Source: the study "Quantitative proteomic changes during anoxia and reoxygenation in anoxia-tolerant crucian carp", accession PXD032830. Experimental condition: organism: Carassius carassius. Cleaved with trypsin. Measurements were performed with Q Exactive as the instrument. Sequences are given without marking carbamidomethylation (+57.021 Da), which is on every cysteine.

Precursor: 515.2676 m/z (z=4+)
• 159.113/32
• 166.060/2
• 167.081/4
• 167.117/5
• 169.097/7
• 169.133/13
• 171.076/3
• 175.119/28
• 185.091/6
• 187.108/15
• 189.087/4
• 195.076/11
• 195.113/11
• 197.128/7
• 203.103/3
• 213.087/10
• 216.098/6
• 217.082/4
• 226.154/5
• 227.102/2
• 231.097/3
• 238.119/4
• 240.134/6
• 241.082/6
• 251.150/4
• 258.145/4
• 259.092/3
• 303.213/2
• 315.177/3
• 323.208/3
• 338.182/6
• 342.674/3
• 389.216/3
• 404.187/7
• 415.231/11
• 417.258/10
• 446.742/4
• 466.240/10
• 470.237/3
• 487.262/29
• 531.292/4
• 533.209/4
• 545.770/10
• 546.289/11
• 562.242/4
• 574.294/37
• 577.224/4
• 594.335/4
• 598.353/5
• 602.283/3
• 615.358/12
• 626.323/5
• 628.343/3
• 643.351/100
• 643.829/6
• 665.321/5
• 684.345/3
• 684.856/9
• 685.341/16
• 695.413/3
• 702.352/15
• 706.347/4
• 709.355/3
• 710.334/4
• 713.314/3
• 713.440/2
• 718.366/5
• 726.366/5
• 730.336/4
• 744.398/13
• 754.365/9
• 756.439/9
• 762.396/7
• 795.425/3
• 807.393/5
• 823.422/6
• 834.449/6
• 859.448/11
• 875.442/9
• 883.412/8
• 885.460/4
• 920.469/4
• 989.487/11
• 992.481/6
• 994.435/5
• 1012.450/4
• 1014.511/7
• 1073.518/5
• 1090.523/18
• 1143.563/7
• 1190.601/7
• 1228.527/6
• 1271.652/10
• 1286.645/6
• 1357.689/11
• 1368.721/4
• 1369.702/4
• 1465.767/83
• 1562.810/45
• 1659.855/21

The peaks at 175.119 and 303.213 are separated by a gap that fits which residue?
The two peaks differ by 128.094; this matches lysine (K), residue mass 128.095.

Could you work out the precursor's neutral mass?
The calculation (m/z − 1.00728) × 4 returns 2057.041 Da.

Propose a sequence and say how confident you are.
1. ETAPPPPPKEEELPENKR [very strong]

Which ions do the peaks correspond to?
mz,ion
175.119,y1
203.103,a2
213.087,b2-H2O
231.097,b2
303.213,y2
323.208,int(PPK)
389.216,int(PPPP)
417.258,y3
546.289,y4
626.323,y5-NH3
643.351,y5
684.856,y11^2
710.334,int(PPKEEE)
726.366,int(PKEEEL)
756.439,y6
1014.511,y8
1143.563,y9
1271.652,y10
1368.721,y11
1465.767,y12
1562.810,y13
1659.855,y14
Apparently also in the isolation window: IIHEDGYSEEECKQYR, charge 4, m/z 514.73; its peaks: y2 338.182, y3 466.240, y4 594.335, b6 665.321, y5 754.365, y6 883.412, y7 1012.450, y9 1228.527